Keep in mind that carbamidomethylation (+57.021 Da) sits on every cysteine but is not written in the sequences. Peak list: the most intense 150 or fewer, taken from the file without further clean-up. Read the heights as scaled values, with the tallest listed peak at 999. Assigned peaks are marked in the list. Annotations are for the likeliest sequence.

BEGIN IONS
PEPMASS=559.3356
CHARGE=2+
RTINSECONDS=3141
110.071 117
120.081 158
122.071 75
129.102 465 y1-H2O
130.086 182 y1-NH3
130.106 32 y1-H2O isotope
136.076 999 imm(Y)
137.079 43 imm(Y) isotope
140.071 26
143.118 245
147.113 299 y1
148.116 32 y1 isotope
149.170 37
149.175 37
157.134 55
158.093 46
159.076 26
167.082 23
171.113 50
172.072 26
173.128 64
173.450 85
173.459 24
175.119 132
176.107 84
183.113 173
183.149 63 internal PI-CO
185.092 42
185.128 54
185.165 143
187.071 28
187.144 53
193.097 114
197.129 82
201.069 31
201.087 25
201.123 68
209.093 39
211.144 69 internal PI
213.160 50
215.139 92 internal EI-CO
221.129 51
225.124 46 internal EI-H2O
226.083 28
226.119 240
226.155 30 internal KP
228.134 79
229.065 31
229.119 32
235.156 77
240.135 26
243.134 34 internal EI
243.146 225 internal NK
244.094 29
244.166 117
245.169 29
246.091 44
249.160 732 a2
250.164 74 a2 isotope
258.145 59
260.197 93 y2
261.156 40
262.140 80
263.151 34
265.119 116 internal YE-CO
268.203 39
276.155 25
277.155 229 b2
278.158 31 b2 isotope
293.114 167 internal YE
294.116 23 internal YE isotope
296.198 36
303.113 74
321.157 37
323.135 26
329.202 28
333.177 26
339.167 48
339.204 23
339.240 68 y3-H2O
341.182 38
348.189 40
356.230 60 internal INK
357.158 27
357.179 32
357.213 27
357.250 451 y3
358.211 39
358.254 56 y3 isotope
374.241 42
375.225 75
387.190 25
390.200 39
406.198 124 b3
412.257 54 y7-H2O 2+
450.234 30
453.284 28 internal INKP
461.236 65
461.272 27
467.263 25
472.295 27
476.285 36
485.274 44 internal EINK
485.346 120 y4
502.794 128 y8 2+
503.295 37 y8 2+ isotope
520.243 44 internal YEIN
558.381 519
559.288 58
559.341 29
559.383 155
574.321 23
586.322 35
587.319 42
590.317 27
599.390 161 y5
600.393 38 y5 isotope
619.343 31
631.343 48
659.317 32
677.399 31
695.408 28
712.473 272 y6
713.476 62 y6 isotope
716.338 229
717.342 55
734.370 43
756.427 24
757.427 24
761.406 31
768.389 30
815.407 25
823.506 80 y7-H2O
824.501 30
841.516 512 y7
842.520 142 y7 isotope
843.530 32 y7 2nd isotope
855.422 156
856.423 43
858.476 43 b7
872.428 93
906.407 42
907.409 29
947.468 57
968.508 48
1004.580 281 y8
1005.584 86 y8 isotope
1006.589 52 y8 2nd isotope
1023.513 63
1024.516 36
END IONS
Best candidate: IYEINKPIK
Chance of being right: 99%
PTMs: none | Formula: C53H88N12O14 | Calculated mass: 1116.6543 Da | Error: +2.1 ppm | Matched intensity: 53% | Bonds covered: 8 of 8 | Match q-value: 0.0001 | Order not fixed by the main ion series: none
Likely also present: GIGEATDVVEK, charge 2, m/z 559.29; its peaks: b2 171.113, b3 228.134, y2 276.155, b4 357.179, y3 375.225, y7 761.406, y9 947.468

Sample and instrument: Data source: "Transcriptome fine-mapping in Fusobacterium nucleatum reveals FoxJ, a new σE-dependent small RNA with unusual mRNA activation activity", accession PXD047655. The sample is from Fusobacterium nucleatum subsp. nucleatum ATCC 23726. Sample conditions: strain: ATCC 23726; material: cells; genome: NZ_CP028109.1. The peptides come from proteins digested with trypsin. Setup: Orbitrap Fusion, HCD.